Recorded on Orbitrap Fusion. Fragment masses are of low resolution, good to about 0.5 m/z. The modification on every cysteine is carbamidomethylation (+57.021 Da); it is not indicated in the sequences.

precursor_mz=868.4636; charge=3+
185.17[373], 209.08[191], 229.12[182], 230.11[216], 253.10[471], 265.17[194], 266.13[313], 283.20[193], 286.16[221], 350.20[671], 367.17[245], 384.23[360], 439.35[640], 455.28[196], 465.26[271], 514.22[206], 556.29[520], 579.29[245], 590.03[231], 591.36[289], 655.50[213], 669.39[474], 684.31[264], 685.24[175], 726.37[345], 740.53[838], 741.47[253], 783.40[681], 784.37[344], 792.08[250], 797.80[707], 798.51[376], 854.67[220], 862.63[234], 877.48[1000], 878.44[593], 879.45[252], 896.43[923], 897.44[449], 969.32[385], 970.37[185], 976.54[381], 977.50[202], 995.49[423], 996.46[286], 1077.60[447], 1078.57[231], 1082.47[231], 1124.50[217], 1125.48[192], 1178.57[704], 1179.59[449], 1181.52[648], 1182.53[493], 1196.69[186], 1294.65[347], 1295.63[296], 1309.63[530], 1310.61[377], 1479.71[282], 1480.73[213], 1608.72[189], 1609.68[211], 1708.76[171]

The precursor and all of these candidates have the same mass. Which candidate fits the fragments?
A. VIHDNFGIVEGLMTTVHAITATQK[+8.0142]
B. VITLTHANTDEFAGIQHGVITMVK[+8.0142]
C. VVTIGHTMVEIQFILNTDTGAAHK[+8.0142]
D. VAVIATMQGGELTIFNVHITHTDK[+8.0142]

Choice A, VIHDNFGIVEGLMTTVHAITATQK[+8.0142].

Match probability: 0.99
Annotated peaks:
ion	m/z
y2	283.20
y3	384.23
y4	455.28
y5	556.29
y6	669.39
y8	877.48
y8^2	439.35
y9	976.54
y10	1077.60
y11	1178.57
y11^2	590.03
y12	1309.63
y12^2	655.50
y14	1479.71
y15	1608.72
y16^2	854.67
y22^3	797.80
b3	350.20
b4	465.26
b5	579.29
b6	726.37
b7	783.40
b8	896.43
b9	995.49
b10	1124.50
b11	1181.52
b11^2	591.36
b12	1294.65
y2-H2O	265.17
y2-NH3	266.13
y3-NH3	367.17
b15-H2O	1609.68
b16-H2O	1708.76
a2	185.17
y14^2 or y7	740.53
precursor-H2O^3	862.63
b7+i	784.37
y8+i	878.44
b8+i	897.44
b9+i	996.46
y10+i	1078.57
b10+i	1125.48
y11+i	1179.59
b11+i	1182.53
b12+i	1295.63
y12+i	1310.61
y14+i	1480.73